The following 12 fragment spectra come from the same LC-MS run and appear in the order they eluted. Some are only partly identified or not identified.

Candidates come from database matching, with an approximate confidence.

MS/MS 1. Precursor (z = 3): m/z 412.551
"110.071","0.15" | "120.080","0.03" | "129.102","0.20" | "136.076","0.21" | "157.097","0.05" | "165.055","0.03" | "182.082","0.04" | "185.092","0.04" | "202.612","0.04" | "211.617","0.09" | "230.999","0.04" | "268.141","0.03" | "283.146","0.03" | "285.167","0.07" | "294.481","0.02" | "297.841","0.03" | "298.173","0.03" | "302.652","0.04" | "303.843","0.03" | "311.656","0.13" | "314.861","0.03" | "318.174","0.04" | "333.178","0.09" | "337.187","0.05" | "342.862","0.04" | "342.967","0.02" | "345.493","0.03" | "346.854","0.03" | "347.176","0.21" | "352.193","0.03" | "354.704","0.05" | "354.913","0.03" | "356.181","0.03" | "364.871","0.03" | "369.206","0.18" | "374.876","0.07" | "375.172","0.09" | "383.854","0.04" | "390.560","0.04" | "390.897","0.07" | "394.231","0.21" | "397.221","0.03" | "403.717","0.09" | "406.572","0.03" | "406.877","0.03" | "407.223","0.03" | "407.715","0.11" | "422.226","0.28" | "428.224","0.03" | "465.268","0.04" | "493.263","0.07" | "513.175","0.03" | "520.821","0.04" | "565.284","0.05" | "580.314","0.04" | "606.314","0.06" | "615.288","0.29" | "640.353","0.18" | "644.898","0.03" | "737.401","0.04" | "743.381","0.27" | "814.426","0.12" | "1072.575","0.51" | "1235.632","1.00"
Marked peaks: y(1) +Y at 182.082, y(4) +NRY at 615.288, y(5) +K at 743.381, y(6) +A at 814.426, y(6) 2+ at 407.715, b(2) +RQ at 285.167, b(3) +H at 422.226, b(3) 2+ at 211.617, b(4) +A at 493.263, b(2)-NH3 at 268.141, b(3)-H2O 2+ at 202.612, a(3) at 394.231, a(4) at 465.268, precursor-NH3 3+ at 406.877, Imm-H at 110.071, Imm-Y at 136.076
What it could be:
* RQHAKNRYY [high, 99%]
Calculated monoisotopic mass: 1234.6319 Da
Likely interfering peptide: SPSRHGAL/2 at m/z 412.72, with b(2) at 185.092, y(4) at 397.221, b(4) at 428.224, b(5) at 565.284, y(6) at 640.353, y(7) at 737.401

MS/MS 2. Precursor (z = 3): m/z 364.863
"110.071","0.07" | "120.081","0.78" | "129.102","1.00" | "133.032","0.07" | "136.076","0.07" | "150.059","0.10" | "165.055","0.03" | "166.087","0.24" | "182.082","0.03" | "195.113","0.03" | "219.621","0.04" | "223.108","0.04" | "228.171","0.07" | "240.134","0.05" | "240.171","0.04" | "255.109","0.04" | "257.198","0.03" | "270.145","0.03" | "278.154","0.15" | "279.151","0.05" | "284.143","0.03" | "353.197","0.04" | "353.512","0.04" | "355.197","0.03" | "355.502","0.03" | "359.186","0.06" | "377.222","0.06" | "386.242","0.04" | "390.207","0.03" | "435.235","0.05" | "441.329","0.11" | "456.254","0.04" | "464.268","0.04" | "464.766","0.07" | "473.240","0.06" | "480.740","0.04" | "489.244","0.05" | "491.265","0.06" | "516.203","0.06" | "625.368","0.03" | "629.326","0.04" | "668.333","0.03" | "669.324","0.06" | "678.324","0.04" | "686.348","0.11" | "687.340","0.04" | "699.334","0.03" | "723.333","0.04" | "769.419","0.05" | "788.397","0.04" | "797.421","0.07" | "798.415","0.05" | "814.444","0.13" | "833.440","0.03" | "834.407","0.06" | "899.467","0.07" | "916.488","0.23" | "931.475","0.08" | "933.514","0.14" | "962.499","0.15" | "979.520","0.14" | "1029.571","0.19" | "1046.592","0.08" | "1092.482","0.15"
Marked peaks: y(1) +M at 150.059, y(2) +K at 278.154, y(3) +V at 377.222, y(4) +N at 491.265, b(2) +KK at 257.198, b(2) 2+ at 129.102, b(2)-NH3 at 240.171, b(3)-NH3 at 355.197, b(6)-NH3 at 699.334, b(7)-H2O at 797.421, precursor-NH3 3+ at 359.186
What it could be:
* KKDETNVKM [high, 99%]
Calculated monoisotopic mass: 1091.5645 Da

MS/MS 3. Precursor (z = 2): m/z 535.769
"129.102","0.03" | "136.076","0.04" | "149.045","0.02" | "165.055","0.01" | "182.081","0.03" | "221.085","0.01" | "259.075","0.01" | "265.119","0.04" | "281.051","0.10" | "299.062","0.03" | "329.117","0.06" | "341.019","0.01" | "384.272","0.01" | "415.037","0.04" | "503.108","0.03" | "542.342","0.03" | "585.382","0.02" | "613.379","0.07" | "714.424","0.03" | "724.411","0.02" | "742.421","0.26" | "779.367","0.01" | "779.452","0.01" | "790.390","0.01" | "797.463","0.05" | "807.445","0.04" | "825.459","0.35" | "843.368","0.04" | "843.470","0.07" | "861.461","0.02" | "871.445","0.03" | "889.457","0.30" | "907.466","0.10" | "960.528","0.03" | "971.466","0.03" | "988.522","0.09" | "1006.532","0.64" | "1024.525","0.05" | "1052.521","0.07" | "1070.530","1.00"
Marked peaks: y(1) +Y at 182.081, y(2) +M[Oxidation] at 329.117, y(7) at 843.368, y(8) +K at 971.466, b(3) +VKR at 384.272, b(5) +SA at 542.342, b(6) +A at 613.379, b(7) +E at 742.421, b(8) +M[Oxidation] at 889.457, y(2)-CH4SO at 265.119, y(7)-CH4SO at 779.367, y(8)-CH4SO at 907.466, b(7)-H2O at 724.411, b(8)-CH4SO at 825.459, b(8)-H2O at 871.445, a(6) at 585.382, a(7) at 714.424, a(8) at 861.461, precursor at 1070.530, Imm-Y at 136.076
What it could be:
* VKRSAAEM[Oxidation]Y [high, 99%]
Calculated monoisotopic mass: 1069.5226 Da

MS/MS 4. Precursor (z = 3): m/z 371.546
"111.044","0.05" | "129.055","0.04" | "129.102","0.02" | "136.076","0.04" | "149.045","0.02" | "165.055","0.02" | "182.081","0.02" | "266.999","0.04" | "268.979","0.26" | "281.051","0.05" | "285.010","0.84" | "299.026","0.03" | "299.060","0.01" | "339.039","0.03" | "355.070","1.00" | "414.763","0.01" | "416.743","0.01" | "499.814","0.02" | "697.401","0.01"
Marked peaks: y(1) +Y at 182.081, b(2) 2+ +KK at 129.102, b(7) 2+ at 416.743, Imm-Y at 136.076
What it could be:
* KKHHSTIVY [fairly high, 90%]
Calculated monoisotopic mass: 1111.6138 Da

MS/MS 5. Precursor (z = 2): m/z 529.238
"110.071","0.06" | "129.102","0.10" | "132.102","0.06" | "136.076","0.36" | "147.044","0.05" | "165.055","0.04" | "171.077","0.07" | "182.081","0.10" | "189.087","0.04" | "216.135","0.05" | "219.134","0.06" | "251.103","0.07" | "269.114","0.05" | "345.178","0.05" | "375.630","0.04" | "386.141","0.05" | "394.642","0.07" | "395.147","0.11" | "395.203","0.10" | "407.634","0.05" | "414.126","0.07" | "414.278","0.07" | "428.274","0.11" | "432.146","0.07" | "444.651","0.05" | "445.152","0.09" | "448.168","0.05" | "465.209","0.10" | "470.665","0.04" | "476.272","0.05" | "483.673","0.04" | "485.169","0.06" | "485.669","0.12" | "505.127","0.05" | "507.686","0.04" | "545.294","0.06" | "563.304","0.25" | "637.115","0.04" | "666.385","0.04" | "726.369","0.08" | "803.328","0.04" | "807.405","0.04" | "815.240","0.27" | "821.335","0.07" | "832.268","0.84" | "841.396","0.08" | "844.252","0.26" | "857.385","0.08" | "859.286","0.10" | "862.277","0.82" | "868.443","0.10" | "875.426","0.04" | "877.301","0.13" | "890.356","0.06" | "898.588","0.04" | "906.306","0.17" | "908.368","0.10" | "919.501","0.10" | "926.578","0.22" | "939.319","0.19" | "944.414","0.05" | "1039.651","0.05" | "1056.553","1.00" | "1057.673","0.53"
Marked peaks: y(1) +L at 132.102, y(2) +S at 219.134, y(4) +KE at 476.272, y(5) +S at 563.304, y(6) +Y at 726.369, y(7) +D at 841.396, y(5)-H2O at 545.294, b(7)-H2O at 821.335, b(8)-H2O at 908.368, a(2) at 189.087, Imm-Y at 136.076
What it could be:
* ESDYSKESL [fairly high, 90%]
Calculated monoisotopic mass: 1056.4611 Da

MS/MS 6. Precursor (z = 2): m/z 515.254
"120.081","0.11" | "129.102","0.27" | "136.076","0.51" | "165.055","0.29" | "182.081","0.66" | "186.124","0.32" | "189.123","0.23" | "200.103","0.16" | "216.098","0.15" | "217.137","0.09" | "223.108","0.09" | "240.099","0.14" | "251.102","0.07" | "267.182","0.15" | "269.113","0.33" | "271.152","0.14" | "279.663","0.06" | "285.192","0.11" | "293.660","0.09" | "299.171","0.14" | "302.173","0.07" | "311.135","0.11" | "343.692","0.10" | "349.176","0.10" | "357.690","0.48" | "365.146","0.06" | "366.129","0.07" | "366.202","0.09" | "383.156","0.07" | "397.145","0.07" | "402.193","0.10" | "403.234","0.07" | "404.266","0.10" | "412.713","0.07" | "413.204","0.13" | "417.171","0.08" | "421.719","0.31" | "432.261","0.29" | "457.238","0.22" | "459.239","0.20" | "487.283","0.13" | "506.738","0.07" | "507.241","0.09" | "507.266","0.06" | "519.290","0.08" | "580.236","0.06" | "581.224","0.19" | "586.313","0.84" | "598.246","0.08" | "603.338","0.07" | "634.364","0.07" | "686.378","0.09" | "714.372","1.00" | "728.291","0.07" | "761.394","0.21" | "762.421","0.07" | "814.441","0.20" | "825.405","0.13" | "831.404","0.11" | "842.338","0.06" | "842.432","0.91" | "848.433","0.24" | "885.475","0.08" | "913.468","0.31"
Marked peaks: y(1) +Y at 182.081, y(2) +S at 269.113, y(3) +N at 383.156, y(5) +SQ at 598.246, b(2) +GK at 186.124, b(3) +V at 285.192, b(4) +F at 432.261, b(5) +S at 519.290, b(7) +QN at 761.394, b(8) +S at 848.433, y(2)-H2O at 251.102, y(3)-H2O at 365.146, y(3)-NH3 at 366.129, y(5)-H2O at 580.236, y(5)-NH3 at 581.224, y(6)-NH3 at 728.291, b(3)-H2O at 267.182, b(8)-NH3 at 831.404, a(4) at 404.266, precursor-NH3 2+ at 506.738, internal SQNS at 417.171, Imm-F at 120.081, Imm-Y at 136.076
What it could be:
* GKVFSQNSY [high, 99%]
Calculated monoisotopic mass: 1028.4927 Da

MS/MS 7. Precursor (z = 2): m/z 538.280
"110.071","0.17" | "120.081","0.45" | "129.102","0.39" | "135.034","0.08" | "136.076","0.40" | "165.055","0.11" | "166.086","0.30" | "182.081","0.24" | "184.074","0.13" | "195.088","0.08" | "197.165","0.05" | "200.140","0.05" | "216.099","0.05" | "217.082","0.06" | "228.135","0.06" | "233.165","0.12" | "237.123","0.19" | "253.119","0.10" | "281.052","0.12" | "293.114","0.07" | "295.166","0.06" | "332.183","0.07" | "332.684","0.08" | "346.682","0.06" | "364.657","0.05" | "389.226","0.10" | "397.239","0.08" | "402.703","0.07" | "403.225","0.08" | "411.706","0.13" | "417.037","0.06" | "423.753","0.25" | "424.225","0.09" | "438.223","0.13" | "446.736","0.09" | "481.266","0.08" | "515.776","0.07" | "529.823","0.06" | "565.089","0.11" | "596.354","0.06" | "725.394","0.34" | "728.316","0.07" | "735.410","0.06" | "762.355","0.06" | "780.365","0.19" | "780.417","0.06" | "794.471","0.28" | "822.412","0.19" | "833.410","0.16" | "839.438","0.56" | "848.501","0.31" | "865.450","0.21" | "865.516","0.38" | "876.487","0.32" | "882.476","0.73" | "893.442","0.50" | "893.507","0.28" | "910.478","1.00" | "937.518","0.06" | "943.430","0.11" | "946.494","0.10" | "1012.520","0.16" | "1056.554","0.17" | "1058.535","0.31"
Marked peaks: y(1) +F at 166.086, y(2) +A at 237.123, b(5) at 596.354, b(6) +E at 725.394, b(7) +N at 839.438, b(8) +A at 910.478, b(7)-NH3 at 822.412, b(7)-NH3 2+ at 411.706, b(8)-NH3 at 893.442, b(8)-H2O 2+ at 446.736, a(8) at 882.476, Imm-F at 120.081
What it could be:
* [Gln->pyro-Glu]-QKRLSENAF [fairly high, 95%]
Calculated monoisotopic mass: 1074.5458 Da

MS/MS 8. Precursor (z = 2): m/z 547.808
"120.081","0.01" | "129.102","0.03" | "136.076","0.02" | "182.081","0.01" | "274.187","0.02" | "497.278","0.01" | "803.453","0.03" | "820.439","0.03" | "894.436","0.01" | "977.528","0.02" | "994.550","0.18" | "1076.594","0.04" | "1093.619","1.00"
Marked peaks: y(7) at 803.453, b(8) at 977.528, Imm-Y at 136.076
What it could be:
* KYESLVEKV [medium, 80%]

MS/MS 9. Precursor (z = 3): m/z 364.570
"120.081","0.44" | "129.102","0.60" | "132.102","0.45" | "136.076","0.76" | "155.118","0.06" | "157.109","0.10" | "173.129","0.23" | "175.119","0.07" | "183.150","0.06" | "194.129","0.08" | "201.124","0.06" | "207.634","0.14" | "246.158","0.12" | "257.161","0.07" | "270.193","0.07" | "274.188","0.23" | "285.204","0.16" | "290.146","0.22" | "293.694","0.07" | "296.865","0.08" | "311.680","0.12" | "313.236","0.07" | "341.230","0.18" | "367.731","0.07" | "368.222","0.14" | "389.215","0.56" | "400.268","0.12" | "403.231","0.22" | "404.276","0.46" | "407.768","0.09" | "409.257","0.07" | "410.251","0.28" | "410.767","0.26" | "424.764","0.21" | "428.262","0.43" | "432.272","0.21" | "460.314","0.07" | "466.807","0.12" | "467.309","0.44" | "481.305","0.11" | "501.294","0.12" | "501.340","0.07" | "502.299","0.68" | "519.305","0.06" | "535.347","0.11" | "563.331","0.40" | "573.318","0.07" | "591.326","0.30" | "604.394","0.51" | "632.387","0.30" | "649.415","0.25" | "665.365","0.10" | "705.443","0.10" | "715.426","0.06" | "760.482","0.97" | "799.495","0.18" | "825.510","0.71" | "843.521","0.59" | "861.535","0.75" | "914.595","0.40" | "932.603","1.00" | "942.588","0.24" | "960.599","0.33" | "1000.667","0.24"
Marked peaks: y(1) +L at 132.102, y(4) +KTV at 460.314, b(2) +RK at 285.204, b(3) +F at 432.272, b(4) +S at 519.305, b(5) +L at 632.387, b(6) +K at 760.482, b(7) +T at 861.535, b(8) +V at 960.599, b(3)-H2O 2+ at 207.634, b(4)-H2O at 501.294, b(7)-H2O at 843.521, b(8)-H2O at 942.588, a(3) at 404.276, a(5) at 604.394, a(8) at 932.603, Imm-F at 120.081
What it could be:
* RKFSLKTVL [high, 99%]
Calculated monoisotopic mass: 1090.6863 Da
Likely interfering peptide: RLASYLDRV/3 at m/z 364.88, with b(2) at 270.193, y(2) at 274.188, b(3) at 341.230, y(3) at 389.215, b(4) at 428.262, y(4) at 502.299, b(5) at 591.326, y(5) at 665.365

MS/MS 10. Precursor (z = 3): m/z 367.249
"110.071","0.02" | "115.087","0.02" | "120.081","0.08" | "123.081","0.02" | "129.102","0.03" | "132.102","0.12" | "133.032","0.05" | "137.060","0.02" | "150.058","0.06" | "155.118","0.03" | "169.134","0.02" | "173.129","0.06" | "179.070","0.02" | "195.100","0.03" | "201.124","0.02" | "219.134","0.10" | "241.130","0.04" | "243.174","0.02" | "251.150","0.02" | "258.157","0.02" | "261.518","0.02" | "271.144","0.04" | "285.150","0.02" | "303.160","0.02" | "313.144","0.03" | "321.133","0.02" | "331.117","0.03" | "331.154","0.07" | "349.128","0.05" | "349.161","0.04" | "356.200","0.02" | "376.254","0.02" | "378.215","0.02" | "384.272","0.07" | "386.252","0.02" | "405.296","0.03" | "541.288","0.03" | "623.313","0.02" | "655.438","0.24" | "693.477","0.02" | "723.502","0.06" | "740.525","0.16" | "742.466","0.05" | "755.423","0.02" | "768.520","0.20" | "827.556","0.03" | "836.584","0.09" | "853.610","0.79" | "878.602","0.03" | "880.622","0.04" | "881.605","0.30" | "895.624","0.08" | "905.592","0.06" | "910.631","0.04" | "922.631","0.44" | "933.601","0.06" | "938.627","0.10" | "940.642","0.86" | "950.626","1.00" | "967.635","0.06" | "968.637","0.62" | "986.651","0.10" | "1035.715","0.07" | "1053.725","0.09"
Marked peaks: y(1) +L at 132.102, y(2) +S at 219.134, b(2) +TR at 258.157, b(3) +K at 386.252, b(5) +IR at 655.438, b(6) +L at 768.520, b(7) +L at 881.605, b(8) +S at 968.637, y(2)-H2O at 201.124, b(2)-NH3 at 241.130, b(6)-NH3 2+ at 376.254, b(8)-H2O at 950.626, a(6) at 740.525, a(7) at 853.610, a(8) at 940.642
What it could be:
* TRKIRLLSL [high, 98%]
Calculated monoisotopic mass: 1098.7237 Da

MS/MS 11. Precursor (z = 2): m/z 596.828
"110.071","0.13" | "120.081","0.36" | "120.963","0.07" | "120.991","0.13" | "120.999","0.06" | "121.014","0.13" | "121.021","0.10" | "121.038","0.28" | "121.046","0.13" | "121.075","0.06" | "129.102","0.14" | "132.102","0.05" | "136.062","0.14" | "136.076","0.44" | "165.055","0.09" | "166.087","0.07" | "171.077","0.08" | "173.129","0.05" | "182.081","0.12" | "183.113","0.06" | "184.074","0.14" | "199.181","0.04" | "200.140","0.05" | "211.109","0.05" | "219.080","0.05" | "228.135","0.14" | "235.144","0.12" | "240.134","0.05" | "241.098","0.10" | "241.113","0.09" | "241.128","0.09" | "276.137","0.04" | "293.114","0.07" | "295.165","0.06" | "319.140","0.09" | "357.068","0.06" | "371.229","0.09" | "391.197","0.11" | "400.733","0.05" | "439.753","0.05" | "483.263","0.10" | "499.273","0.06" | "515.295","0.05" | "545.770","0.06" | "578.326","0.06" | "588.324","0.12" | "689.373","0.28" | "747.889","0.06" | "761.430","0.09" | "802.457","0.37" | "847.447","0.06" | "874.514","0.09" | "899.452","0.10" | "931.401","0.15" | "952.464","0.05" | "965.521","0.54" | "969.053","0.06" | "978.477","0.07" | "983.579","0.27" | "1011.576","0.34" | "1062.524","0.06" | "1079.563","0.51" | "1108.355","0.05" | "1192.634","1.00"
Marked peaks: y(1) +Y at 182.081, y(2) +H at 319.140, y(4) +RI at 588.324, y(5) +T at 689.373, y(6) +L at 802.457, y(7) +Y at 965.521, y(7) 2+ at 483.263, y(8) +N at 1079.563, b(2) +IN at 228.135, b(3) +Y at 391.197, b(6) +LTR at 761.430, b(7) +I at 874.514, b(8) +H at 1011.576, b(2)-NH3 at 211.109, a(2) at 200.140, a(8) at 983.579, Imm-H at 110.071, Imm-Y at 136.076
What it could be:
* INYLTRIHY [high, 99%]
Calculated monoisotopic mass: 1191.6400 Da

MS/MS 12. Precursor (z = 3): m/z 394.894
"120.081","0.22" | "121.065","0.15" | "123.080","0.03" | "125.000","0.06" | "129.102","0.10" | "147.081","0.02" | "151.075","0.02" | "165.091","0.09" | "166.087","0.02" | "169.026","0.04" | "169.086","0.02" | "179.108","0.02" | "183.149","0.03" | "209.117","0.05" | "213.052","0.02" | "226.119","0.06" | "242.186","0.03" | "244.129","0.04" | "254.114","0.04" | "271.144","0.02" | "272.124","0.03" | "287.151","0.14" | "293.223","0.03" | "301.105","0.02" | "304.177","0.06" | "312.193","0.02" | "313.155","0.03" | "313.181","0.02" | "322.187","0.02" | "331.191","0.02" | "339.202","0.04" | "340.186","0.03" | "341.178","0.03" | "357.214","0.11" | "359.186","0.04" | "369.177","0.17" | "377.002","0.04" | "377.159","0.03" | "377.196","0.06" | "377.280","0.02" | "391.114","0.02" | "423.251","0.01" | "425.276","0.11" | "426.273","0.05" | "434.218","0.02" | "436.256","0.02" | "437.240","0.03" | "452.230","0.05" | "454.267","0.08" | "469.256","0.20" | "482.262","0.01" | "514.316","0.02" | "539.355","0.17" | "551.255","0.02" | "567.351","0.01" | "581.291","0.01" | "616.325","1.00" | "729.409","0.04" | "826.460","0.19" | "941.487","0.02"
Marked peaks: y(1) +F at 166.087, y(2) +F at 313.155, y(3) +R at 469.256, y(4) +F at 616.325, y(5) +L at 729.409, y(6) +P at 826.460, y(7) +D at 941.487, b(2) +IK at 242.186, b(3) +D at 357.214, b(3) 2+ at 179.108, b(4) +P at 454.267, b(5) +L at 567.351, y(3)-NH3 at 452.230, b(3)-H2O at 339.202, b(3)-NH3 at 340.186, b(4)-H2O at 436.256, b(4)-NH3 at 437.240, a(4) at 426.273, a(5) at 539.355, internal KD at 244.129, internal FR at 304.177, internal PLFR at 514.316, Imm-F at 120.081
What it could be:
* IKDPLFRFF [high, 99%]
Calculated monoisotopic mass: 1181.6597 Da

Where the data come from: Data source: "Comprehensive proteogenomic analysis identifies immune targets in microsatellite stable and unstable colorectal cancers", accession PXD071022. The sample material stems from Homo sapiens. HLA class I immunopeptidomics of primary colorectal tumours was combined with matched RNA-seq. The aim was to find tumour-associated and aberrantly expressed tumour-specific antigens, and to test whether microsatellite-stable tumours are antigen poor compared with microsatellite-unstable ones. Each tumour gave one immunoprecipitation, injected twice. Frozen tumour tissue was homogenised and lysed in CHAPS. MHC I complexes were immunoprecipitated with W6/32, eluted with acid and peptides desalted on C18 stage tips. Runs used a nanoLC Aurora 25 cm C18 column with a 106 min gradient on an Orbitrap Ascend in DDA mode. Recorded for this sample: material: primary tumor tissue (colon); clinical group: colorectal adenocarcinoma; extract: HLA class I peptides (W6/32 immunoprecipitation). Was there a digestion step? No, the peptides were measured without protease treatment. Instrument = Orbitrap Ascend.